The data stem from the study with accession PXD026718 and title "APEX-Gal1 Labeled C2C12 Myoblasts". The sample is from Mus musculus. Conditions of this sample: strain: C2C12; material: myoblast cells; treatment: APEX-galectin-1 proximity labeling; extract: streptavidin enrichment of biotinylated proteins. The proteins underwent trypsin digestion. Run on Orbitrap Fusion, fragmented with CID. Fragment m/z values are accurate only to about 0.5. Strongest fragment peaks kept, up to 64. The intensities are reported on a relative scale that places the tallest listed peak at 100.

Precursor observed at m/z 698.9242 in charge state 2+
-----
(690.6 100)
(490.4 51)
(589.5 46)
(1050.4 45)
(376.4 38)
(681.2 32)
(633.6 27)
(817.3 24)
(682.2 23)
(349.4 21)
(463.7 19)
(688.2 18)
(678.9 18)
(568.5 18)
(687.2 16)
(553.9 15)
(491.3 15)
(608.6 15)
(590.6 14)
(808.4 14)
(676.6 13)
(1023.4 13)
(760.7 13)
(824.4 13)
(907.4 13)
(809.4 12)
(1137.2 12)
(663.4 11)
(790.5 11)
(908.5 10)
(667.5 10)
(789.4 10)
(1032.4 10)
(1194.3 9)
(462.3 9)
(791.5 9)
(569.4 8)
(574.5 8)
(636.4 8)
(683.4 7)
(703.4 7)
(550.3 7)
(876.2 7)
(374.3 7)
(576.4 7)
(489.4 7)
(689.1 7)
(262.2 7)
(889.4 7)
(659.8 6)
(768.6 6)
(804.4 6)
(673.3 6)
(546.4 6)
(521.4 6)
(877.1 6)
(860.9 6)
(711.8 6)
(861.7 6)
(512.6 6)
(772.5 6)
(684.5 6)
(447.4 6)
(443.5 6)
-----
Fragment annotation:
* 376.4 = y(1)
* 490.4 = y(2)
* 589.5 = y(3)
* 789.4 = y(5)
* 512.6 = y(7)++
* 374.3 = b(3)
* 521.4 = b(4)
* 608.6 = b(5)
* 808.4 = b(7)
* 907.4 = b(8)
* 772.5 = y(5)-NH3
* 790.5 = b(7)-H2O
* 667.5 = a(6)
* 491.3 = y(2) M+1
* 590.6 = y(3) M+1
First choice: FLLFSSLVNK(+229.16)
Posterior probability: 0.99
Molecular formula: C65[13C]4H110N13[15N]O16; Monoisotopic mass: 1395.8329 Da; Precursor error: +0.7 ppm; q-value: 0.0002; Observed mass: 1395.834 Da